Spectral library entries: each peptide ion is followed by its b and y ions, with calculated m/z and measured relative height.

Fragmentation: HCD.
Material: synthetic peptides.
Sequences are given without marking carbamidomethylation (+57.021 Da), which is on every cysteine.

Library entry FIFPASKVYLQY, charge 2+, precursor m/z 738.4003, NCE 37
182.081, Intensität 29 y1
261.160, Intensität 100 b2
310.140, Intensität 12 y2
396.226, Intensität 4 b7^2+
408.228, Intensität 7 b3
423.224, Intensität 2 y3
486.263, Intensität 2 y8^2+
505.281, Intensität 3 b4
534.790, Intensität 4 y9^2+
791.445, Intensität 2 b7
813.451, Intensität 3 y6
890.513, Intensität 4 b8
900.483, Intensität 7 y7
971.520, Intensität 6 y8
1053.577, Intensität 5 b9
1068.572, Intensität 14 y9
1215.641, Intensität 2 y10

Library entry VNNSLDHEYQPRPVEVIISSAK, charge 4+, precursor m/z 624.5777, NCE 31
147.113, Intensität 23 y1
214.119, Intensität 24 b2
218.150, Intensität 11 y2
253.153, Intensität 1 y5^2+
305.182, Intensität 10 y3
309.695, Intensität 1 y6^2+
328.162, Intensität 3 b3
392.214, Intensität 26 y4
505.298, Intensität 29 y5
648.388, Intensität 29 y12^2+
656.678, Intensität 9 y17^3+
694.372, Intensität 13 y18^3+
712.417, Intensität 10 y13^2+
723.383, Intensität 33 y19^3+
761.397, Intensität 72 y20^3+
775.871, Intensität 3 b13^2+
793.949, Intensität 14 y14^2+
799.412, Intensität 100 y21^3+
858.470, Intensität 16 y15^2+
889.926, Intensität 25 b15^2+
926.999, Intensität 15 y16^2+
939.461, Intensität 10 b16^2+
984.513, Intensität 18 y17^2+
996.003, Intensität 4 b17^2+
1041.055, Intensität 6 y18^2+
1042.614, Intensität 5 y10
1072.469, Intensität 2 b9
1084.571, Intensität 4 y19^2+

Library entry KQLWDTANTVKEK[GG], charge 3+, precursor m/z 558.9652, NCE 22
257.161, Intensität 3 b2
261.156, Intensität 26 y1
309.184, Intensität 6 y4^2+
336.179, Intensität 2 b5^2+
359.708, Intensität 20 y5^2+
370.245, Intensität 20 b3
386.703, Intensität 22 b6^2+
390.198, Intensität 9 y2
416.730, Intensität 49 y6^2+
422.222, Intensität 16 b7^2+
452.248, Intensität 9 y7^2+
479.243, Intensität 24 b8^2+
502.772, Intensität 8 y8^2+
518.293, Intensität 73 y3
529.767, Intensität 73 b9^2+
556.324, Intensität 18 b4
560.286, Intensität 7 y9^2+
579.301, Intensität 8 b10^2+
617.362, Intensität 100 y4
653.325, Intensität 17 y10^2+
671.351, Intensität 30 b5
707.870, Intensität 21 b12^2+
709.867, Intensität 10 y11^2+
718.409, Intensität 69 y5
772.399, Intensität 67 b6
773.897, Intensität 13 y12^2+
832.452, Intensität 85 y6
843.436, Intensität 75 b7
903.489, Intensität 6 y7
957.479, Intensität 25 b8
1058.526, Intensität 9 b9
1157.595, Intensität 5 b10

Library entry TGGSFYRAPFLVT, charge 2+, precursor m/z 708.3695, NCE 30
120.066, Intensität 12 y1
159.076, Intensität 12 b2
216.098, Intensität 7 b3
219.134, Intensität 33 y2
303.130, Intensität 5 b4
332.218, Intensität 1 y3
420.704, Intensität 6 b8^2+
450.198, Intensität 2 b5
469.230, Intensität 12 b9^2+
542.764, Intensität 32 b10^2+
599.306, Intensität 36 b11^2+
647.376, Intensität 1 y6
648.840, Intensität 6 b12^2+
769.363, Intensität 13 b7
803.477, Intensität 6 y7
840.400, Intensität 19 b8
937.453, Intensität 1 b9
966.541, Intensität 10 y8
1084.521, Intensität 66 b10
1113.609, Intensität 8 y9
1197.605, Intensität 100 b11
1200.641, Intensität 3 y10
1257.663, Intensität 3 y11
1296.674, Intensität 6 b12

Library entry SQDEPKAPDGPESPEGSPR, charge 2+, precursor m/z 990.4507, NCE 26
272.172, Intensität 6 y2
331.125, Intensität 6 b3
416.225, Intensität 6 y4
460.167, Intensität 10 b4
642.321, Intensität 11 y6
648.297, Intensität 5 y13^2+
685.315, Intensität 8 b6
712.344, Intensität 4 y14^2+
729.353, Intensität 14 y7
756.352, Intensität 66 b7
760.871, Intensität 74 y15^2+
825.392, Intensität 23 y16^2+
882.905, Intensität 13 y17^2+
955.448, Intensität 5 y9
968.432, Intensität 47 b9
1012.469, Intensität 75 y10
1224.549, Intensität 100 y12
1251.549, Intensität 5 b12
1295.586, Intensität 25 y13
1338.581, Intensität 4 b13
1520.734, Intensität 11 y15
1564.676, Intensität 8 b15

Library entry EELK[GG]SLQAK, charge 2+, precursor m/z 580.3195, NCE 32
147.113, Intensität 17 y1
218.150, Intensität 32 y2
259.092, Intensität 28 b2
346.208, Intensität 18 y3
372.177, Intensität 2 b3
394.735, Intensität 10 y6^2+
451.277, Intensität 33 y7^2+
459.293, Intensität 18 y4
546.325, Intensität 100 y5
614.314, Intensität 1 b4
788.462, Intensität 35 y6
901.547, Intensität 21 y7
1030.589, Intensität 1 y8